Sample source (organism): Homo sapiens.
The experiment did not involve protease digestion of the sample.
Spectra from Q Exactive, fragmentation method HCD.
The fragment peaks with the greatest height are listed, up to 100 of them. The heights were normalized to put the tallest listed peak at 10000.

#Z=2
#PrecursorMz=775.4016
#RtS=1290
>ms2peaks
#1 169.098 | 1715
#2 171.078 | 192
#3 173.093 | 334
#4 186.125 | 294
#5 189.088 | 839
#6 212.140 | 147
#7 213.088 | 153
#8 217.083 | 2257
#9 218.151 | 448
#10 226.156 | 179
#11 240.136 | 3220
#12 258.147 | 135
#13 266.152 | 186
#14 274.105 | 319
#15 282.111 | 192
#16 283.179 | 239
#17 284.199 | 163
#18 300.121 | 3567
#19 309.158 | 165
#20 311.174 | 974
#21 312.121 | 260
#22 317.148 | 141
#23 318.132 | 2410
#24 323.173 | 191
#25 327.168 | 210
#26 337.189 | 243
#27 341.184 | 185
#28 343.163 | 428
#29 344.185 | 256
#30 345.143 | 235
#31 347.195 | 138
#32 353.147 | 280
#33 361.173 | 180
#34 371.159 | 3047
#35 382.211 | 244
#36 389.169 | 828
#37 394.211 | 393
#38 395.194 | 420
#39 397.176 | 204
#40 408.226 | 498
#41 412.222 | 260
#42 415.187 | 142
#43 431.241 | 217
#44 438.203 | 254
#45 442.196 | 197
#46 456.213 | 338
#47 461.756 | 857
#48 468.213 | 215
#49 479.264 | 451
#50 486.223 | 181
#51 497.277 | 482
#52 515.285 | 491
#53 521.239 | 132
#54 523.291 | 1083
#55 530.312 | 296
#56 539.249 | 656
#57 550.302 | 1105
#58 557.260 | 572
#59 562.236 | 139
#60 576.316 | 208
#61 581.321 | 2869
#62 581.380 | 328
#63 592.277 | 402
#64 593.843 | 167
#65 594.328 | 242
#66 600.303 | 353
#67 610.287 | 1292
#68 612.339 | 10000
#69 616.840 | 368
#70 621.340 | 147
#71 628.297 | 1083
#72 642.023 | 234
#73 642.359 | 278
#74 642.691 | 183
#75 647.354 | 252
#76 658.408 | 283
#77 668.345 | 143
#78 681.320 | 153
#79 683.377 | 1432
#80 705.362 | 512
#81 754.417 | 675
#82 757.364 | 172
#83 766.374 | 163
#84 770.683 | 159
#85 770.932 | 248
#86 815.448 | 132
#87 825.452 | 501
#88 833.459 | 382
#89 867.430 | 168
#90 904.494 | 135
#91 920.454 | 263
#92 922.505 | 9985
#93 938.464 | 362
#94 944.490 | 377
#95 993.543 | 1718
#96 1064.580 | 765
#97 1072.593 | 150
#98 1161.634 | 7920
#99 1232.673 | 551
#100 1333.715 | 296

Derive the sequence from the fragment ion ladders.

Neutral precursor mass: 1548.789 Da, from m/z 775.4016 at charge 2+.

We read the y series from the C-terminus, starting from water plus a proton (19.018):
y2 218.151: +199.133 = tentatively A + K, order unknown
y3 347.195: +129.044 = E
y5 515.285: +168.090 = tentatively A + P, order unknown
y6 612.339: +97.054 = P
y7 683.377: +71.038 = A
y8 754.417: +71.040 = A
y9 825.452: +71.035 = A
y10 922.505: +97.053 = P
y11 993.543: +71.038 = A
y12 1064.580: +71.037 = A
y13 1161.634: +97.054 = P
y14 1232.673: +71.039 = A
y15 1333.715: +101.042 = T
The whole peptide (MH+) lies 216.08 above the last y ion, matching tentatively C + L/I, or D + T, or E + S, order unknown

Take a proton (1.007) as the start and read the b series from the N-terminus:
b2 217.083: +216.076 = tentatively C + L/I, or D + T, or E + S, order unknown
b3 318.132: +101.049 = T
b4 389.169: +71.037 = A
b5 486.223: +97.054 = P
b6 557.260: +71.037 = A
b7 628.297: +71.037 = A
b 867.430: +239.133 = a stretch of undetermined residues
b 938.464: +71.034 = A

These steps get as far as <216.076>TAPAAPAAAP<168.090>E<199.133>, leaving the gaps open.

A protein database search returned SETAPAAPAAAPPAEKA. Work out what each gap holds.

216.076 Da is SE, whose residues add up to 216.075.
168.090 Da is PA, whose residues add up to 168.090.
199.133 Da is KA, whose residues add up to 199.132.
Whole peptide: calculated 1548.778 Da, measured 1548.789.

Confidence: 0.99
Matched peaks:
int(AP): 169.098
int(TA): 173.093
a(2): 189.088
b(2): 217.083
y(2): 218.151
int(APA): 240.136
int(EK): 258.147
int(APP): 266.152
b(3)-H2O: 300.121
int(APAA): 311.174
b(3): 318.132
int(PAAP): 337.189
int(TAPA): 341.184
y(3): 347.195
a(4): 361.173
b(4)-H2O: 371.159
b(4): 389.169
int(PPAE): 395.194
int(PAAPA): 408.226
y(10)(2+): 461.756
b(5)-H2O: 468.213
int(PAAPAA): 479.264
b(5): 486.223
y(11)(2+): 497.277
y(5): 515.285
int(PPAEK): 523.291
b(6)-H2O: 539.249
b(6): 557.260
y(13)(2+): 581.321
y(6)-H2O: 594.328
a(7): 600.303
b(7)-H2O: 610.287
y(6): 612.339
y(14)(2+): 616.840
b(7): 628.297
y(7): 683.377
y(8): 754.417
y(9): 825.452
b(10): 867.430
y(10)-H2O: 904.494
b(11)-H2O: 920.454
y(10): 922.505
b(11): 938.464
y(11): 993.543
y(12): 1064.580
y(13): 1161.634
y(14): 1232.673
y(15): 1333.715